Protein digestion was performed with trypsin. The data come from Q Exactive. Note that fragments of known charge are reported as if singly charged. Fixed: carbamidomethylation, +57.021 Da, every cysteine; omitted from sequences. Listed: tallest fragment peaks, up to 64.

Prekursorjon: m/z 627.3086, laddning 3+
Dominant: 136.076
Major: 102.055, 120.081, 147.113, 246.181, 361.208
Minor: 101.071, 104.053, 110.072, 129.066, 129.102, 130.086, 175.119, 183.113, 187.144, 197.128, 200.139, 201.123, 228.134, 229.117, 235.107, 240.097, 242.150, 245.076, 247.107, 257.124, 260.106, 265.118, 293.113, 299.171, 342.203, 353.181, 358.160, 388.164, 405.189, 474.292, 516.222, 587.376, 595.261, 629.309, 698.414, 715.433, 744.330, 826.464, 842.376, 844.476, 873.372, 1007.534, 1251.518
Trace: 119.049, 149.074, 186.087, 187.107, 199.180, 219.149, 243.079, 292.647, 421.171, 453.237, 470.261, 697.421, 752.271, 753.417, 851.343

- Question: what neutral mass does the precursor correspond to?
  First m/z − 1.00728, then × 3: 1878.904 Da.

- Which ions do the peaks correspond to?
  immonium Y (136.076), y2 (246.181), y1 (147.113), immonium E (102.055), y3 (361.208), y5 (587.376), y4 (474.292), y7 (844.476), b4 (516.222), y1-H2O (129.102), y6 (715.433), immonium Q (101.071), b2 (260.106), y1-NH3 (130.086), b7 (873.372), internal DE (245.076), b3 (388.164), immonium M (104.053), internal QQ (257.124), internal EY (293.113), internal LD-CO (201.123), internal LD (229.117), y6-NH3 (698.414), b5 (629.309), b6 (744.330), y8 (1007.534), internal EY-CO (265.118), internal LLD (342.203), internal QL (242.150), internal LDE (358.160), y7-H2O (826.464), internal QLLD (470.261), internal YEQ (421.171), y6-H2O (697.421), b2-NH3 (243.079)

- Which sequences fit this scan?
  MQQQLDEYEQLLDVK
Estimated confidence: near certain

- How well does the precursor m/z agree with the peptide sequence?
  theoretical_mz=627.3084; error=+0.3 ppm.

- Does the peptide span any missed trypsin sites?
  It has none.

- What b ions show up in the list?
  b2, b3, b4, b5, b6 and b7.

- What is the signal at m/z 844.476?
  That's y7 at m/z 844.476, in other words the last 7 residues (EQLLDVK), charge 1+.